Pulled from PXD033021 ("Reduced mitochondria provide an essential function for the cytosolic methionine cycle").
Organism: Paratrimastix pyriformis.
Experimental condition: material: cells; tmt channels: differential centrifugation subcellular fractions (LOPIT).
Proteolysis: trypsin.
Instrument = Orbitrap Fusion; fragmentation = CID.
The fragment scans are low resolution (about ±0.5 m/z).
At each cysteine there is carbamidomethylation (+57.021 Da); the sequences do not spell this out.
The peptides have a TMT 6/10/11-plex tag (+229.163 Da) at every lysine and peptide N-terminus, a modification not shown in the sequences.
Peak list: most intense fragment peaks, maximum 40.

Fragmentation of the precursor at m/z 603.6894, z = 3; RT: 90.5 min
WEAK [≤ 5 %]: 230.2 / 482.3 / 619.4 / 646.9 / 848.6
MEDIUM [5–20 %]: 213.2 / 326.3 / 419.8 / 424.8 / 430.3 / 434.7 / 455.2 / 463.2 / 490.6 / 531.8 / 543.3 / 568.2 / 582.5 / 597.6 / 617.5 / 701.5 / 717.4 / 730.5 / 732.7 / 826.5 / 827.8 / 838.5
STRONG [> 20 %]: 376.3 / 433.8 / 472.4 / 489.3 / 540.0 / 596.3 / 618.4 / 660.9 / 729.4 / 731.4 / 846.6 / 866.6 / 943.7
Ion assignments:
- 376.3: y1
- 489.3: y2
- 618.4: y3
- 731.4: y4
- 846.6: y5
- 943.7: y6
- 472.4: y6^2
- 430.3: b2
- 543.3: b3
- 729.4: b5
- 866.6: b6
- 433.8: b6^2
- 482.3: b7^2
- 540.0: b8^2
- 660.9: b10^2
- 717.4: b11^2
- 463.2: y6-18^2
- 531.8: y7-18^2
- 582.5: b4-18
- 848.6: b6-18
- 424.8: b6-18^2
- 701.5: a5
- 596.3: b9^2 or y8-18^2
- 619.4: y3+i
- 730.5: b5+i
Best hit: TVLGEHPDLEIK (0.99)
PTMs: only the fixed ones; Molecular formula: C76[13C]8H139N17[15N]2O24; Calculated mass: 1808.0449 Da; Precursor mass error: +0.8 ppm; Bond coverage: 9 of 11; Observed mass: 1808.046 Da; Residues the ladder does not order: T1-V2, G4-E5